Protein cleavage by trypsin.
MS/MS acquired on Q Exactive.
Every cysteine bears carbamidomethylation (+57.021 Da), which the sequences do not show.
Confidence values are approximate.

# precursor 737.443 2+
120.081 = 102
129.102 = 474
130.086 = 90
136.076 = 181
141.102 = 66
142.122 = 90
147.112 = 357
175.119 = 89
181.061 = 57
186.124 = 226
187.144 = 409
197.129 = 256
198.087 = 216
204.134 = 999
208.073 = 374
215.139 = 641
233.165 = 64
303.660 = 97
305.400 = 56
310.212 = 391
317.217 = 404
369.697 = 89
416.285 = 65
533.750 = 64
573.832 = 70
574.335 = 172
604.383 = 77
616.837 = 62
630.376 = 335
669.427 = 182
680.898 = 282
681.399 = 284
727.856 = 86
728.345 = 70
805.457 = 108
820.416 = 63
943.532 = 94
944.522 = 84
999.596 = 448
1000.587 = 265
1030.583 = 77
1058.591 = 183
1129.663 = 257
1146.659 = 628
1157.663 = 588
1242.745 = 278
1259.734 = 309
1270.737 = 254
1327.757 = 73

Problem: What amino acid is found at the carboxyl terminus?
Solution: That is lysine (K).

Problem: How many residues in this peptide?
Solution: 14 residues long.

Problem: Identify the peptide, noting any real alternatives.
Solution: ITIFSSRPGVVIGK, 99%

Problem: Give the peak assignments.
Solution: 120.08 [imm. F]; 129.10 [y1-H2O]; 130.09 [y1-NH3]; 147.11 [y1]; 186.12 [y2-H2O]; 187.14 [a2]; 197.13 [b2-H2O]; 204.13 [y2]; 215.14 [b2]; 310.21 [b3-H2O]; 317.22 [y3]; 416.29 [y4]; 573.83 [y11++]; 630.38 [y12++]; 669.43 [y7]; 680.90 [y13++]; 681.40 [y13++ iso1]; 805.46 [b7]; 999.60 [y10]; 1058.59 [b10]; 1129.66 [a11]; 1146.66 [y11]; 1157.66 [b11]; 1242.75 [a12]; 1259.73 [y12]; 1270.74 [b12]; 1327.76 [b13]

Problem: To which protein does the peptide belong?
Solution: Small ribosomal subunit protein uS3 (rpsC, A0AB74D480, Burkholderia ubonensis), residues 66 to 79.

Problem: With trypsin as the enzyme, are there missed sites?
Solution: No missed sites.

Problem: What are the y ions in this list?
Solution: y1, y2, y3, y4, y7, y10, y11, y12 and y13.

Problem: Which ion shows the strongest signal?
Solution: The peak at m/z 204.134 is y2: the last 2 residues (GK), charge 1+.